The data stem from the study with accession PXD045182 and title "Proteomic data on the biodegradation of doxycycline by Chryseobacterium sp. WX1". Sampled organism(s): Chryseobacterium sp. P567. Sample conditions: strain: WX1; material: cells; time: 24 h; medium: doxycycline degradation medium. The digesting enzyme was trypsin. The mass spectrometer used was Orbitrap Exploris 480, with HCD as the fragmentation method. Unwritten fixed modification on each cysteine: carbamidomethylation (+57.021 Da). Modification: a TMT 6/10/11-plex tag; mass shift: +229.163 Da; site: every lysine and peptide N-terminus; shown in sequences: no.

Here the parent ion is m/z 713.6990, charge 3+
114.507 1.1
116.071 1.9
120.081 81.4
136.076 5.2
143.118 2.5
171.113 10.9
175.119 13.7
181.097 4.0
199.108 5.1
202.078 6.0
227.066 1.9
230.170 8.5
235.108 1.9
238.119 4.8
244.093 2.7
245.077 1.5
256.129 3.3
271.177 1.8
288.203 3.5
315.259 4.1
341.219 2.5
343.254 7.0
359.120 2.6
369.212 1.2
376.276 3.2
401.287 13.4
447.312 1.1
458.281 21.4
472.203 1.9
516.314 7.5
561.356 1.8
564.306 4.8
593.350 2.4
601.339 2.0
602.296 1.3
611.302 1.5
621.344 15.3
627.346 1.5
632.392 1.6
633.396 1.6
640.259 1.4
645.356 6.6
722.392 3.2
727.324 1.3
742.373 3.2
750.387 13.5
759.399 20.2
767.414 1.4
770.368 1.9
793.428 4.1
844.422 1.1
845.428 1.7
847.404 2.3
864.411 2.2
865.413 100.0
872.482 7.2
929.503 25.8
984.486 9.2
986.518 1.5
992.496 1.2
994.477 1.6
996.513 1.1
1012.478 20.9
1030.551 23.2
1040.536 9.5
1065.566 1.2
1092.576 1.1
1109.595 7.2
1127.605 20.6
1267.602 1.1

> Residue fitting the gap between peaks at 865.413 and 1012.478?
Here the gap is 147.065, a match for phenylalanine (F) with its residue mass of 147.068.

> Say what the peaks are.
m/z 175.12: y1+
m/z 288.20: y2+
m/z 401.29: y3+
m/z 516.31: y4+
m/z 645.36: y5+
m/z 759.40: y6+
m/z 872.48: y7+
m/z 929.50: y8+
m/z 1030.55: y9+
m/z 1127.61: y10+
m/z 564.31: y10++
m/z 343.25: b1+
m/z 458.28: b2+
m/z 621.34: b3+
m/z 750.39: b4+
m/z 865.41: b5+
m/z 1012.48: b6+
m/z 1267.60: b9+
m/z 271.18: y2-NH3+
m/z 627.35: y5-H2O+
m/z 742.37: y6-NH3+
m/z 1109.60: y10-H2O+
m/z 847.40: b5-H2O+
m/z 994.48: b6-H2O+
m/z 315.26: a1+
m/z 593.35: a3+
m/z 722.39: a4+
m/z 984.49: a6+
m/z 143.12: internal GL-CO
m/z 171.11: internal GL
m/z 181.10: internal PT-H2O
m/z 199.11: internal PT
m/z 227.07: internal ED-H2O
m/z 238.12: internal PTG-H2O
m/z 244.09: internal NE
m/z 245.08: internal ED
m/z 256.13: internal PTG
m/z 359.12: internal NED
m/z 369.21: internal PTGL
m/z 472.20: internal LNED
m/z 120.08: Imm-F
m/z 136.08: Imm-Y
m/z 230.17: cleaved tag

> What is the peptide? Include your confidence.
IDYEDFPTGLNEDIIR
Probability correct: 99%

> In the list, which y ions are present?
y1, y2, y3, y4, y5, y6, y7, y8, y9 and y10.

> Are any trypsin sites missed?
No missed cleavages.

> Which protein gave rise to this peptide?
Fe-S cluster assembly protein SufB (sufB, A0A1Z3W6R6, Chryseobacterium indologenes), residues 26 to 41.